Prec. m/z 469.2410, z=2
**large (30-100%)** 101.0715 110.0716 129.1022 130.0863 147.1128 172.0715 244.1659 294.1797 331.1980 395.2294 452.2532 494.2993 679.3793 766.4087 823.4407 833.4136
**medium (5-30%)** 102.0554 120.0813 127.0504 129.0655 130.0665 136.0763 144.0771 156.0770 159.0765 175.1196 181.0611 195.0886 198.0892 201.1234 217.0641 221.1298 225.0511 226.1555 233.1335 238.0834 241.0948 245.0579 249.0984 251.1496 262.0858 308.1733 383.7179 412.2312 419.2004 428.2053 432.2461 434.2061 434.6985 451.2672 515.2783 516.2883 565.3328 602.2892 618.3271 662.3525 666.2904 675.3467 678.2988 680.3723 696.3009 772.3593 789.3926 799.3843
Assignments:
y1 147.1128
y2 294.1797
y3 395.2294
y4 494.2993
y5 565.3328
y6 679.3793
y7 766.4087
y8 823.4407
b2 172.0715
y1-18 129.1022
y1-17 130.0863
y6-17 662.3525
b3-18 241.0948
a2 144.0771
immonium F 120.0813
Proposed peptides:
- NGSNAVTFK, probability 99%
Precursor error: +1.0 ppm
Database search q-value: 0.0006
Order not shown by the fragments: none

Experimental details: enzyme=trypsin. Acquired with HCD fragmentation.